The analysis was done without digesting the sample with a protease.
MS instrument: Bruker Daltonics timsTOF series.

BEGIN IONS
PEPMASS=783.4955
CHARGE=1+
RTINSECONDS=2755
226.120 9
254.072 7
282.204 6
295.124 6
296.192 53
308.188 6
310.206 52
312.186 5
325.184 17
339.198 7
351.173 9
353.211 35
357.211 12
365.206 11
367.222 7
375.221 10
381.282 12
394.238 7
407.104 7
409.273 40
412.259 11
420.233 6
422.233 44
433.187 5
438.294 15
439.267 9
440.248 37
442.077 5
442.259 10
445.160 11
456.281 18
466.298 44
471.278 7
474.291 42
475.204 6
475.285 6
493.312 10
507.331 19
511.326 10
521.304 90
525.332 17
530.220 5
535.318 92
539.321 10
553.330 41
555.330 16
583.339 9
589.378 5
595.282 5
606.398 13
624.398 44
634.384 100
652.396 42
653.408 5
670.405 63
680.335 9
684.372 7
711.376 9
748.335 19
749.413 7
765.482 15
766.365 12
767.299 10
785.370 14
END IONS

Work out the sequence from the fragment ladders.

The precursor ion (m/z 783.4955, charge 1+) has a neutral mass of 782.488 Da.

Reading the y ions from the C-terminus, with water plus a proton (19.018) as the start:
y ion 375.221: +356.203 = a gap of unknown composition
y ion 474.291: +99.070 = V
y ion 670.405: +196.114 = a mass that would fit P + V
Between the last y ion and the whole peptide (MH+): 113.09 = L/I

b fragments, read from the N-terminus, starting with one proton (1.007):
b ion 310.206: +309.199 = a gap of unknown composition
b ion 409.273: +99.067 = V
b ion 466.298: +57.025 = G
b ion 553.330: +87.032 = S
b ion 652.396: +99.066 = V
What is left from the last b ion to MH+ less water: 113.09 = L/I

These singly charged ions give only part of the sequence: L<gap 196.114>VGSVL. Leu and Ile weigh the same, so both are written L.

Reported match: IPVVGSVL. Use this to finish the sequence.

Gap 196.114 -> PV (196.121)
Whole peptide: calculated 782.490 Da, measured 782.488.

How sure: 99%
Peak labels:
int PVV: 296.192
b3: 310.206
int PVVG: 353.211
y4-H2O: 357.211
y4: 375.221
a4: 381.282
b4: 409.273
int PVVGS: 440.248
y5-H2O: 456.281
b5: 466.298
y5: 474.291
a6: 525.332
b6-H2O: 535.318
int PVVGSV: 539.321
b6: 553.330
a7: 624.398
b7-H2O: 634.384
b7: 652.396
b7 13C: 653.408
y7: 670.405
p-H2O: 765.482